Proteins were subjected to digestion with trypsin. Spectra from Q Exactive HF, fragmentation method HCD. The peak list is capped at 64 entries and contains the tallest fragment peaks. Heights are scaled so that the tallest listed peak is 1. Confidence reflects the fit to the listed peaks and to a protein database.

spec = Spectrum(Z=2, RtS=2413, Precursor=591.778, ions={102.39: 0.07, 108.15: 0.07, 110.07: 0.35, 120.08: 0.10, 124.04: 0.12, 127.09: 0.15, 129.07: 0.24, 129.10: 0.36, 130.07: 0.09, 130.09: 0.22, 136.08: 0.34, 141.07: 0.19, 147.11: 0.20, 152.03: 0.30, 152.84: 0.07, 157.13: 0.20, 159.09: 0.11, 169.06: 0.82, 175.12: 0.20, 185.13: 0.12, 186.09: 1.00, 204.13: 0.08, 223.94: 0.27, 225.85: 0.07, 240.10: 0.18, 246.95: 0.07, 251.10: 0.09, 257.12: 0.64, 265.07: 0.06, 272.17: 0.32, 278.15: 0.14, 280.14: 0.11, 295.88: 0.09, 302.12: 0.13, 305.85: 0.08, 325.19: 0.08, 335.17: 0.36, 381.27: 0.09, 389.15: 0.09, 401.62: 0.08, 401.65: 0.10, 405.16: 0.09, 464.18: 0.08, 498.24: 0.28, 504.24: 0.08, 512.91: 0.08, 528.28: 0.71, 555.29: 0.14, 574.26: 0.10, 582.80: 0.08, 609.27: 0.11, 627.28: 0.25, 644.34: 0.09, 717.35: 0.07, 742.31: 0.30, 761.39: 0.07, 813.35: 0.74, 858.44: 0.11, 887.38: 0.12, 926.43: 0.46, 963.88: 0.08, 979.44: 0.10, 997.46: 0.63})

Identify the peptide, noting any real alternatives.
GQALADEYGMK
Estimated confidence: 99%

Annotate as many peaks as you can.
147.11,y1
278.15,y2
335.17,y3
498.24,y4
627.28,y5
742.31,y6
813.35,y7
926.43,y8
997.46,y9
186.09,b2
257.12,b3
129.10,y1-H2O
130.09,y1-NH3
609.27,y5-H2O
169.06,b2-NH3
240.10,b3-NH3
157.13,int(AL-CO)
185.13,int(AL)
136.08,imm Y

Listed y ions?
y1, y2, y3, y4, y5, y6, y7, y8 and y9.

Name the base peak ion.
Ion: b2. m/z: 186.09. Corresponds to the first 2 residues (GQ), charge 1+.